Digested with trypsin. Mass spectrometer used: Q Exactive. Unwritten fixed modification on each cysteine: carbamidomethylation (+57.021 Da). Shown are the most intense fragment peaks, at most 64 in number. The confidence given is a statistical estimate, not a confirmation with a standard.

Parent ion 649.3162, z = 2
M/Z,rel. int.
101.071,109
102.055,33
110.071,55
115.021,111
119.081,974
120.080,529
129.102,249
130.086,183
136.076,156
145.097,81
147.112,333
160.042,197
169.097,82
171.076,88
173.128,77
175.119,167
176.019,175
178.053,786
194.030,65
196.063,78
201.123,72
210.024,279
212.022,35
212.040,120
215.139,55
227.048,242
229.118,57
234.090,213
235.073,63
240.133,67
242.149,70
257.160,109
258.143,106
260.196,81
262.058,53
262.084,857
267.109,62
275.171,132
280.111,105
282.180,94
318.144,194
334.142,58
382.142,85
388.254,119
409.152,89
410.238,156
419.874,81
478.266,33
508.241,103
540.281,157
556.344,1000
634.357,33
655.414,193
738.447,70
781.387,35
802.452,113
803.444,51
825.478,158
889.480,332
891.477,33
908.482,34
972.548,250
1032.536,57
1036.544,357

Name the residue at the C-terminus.
K (lysine).

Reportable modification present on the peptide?
Yes, specifically oxidation on M5.

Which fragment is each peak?
y1 = 147.112, y2 = 275.171, y3 = 388.254, y5 = 556.344, y6 = 655.414, y7 = 802.452, y8 = 889.480, y9 = 1036.544, b2 = 262.084, b3 = 409.152, y1-H2O = 129.102, y1-NH3 = 130.086, y2-H2O = 257.160, y2-NH3 = 258.143, y7-CH4SO = 738.447, y8-CH4SO = 825.478, y9-CH4SO = 972.548, a2 = 234.090, internal PA = 169.097, internal SM[Oxidation] = 235.073, internal LQ = 242.149, internal PAL = 282.180, internal SM[Oxidation]V = 334.142, internal FSM[Oxidation] = 382.142, internal PALQ = 410.238, Imm-Q = 101.071, Imm-F = 120.080

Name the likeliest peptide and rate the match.
TCFSM[Oxidation]VPALQK - very strong

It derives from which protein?
Isochorismatase domain-containing protein 2A (Isoc2a, P85094, Mus musculus), residues 83 to 93.

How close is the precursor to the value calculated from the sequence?
The expected m/z is 649.3176, making the error -2.1 ppm.

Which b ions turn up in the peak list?
b2 and b3.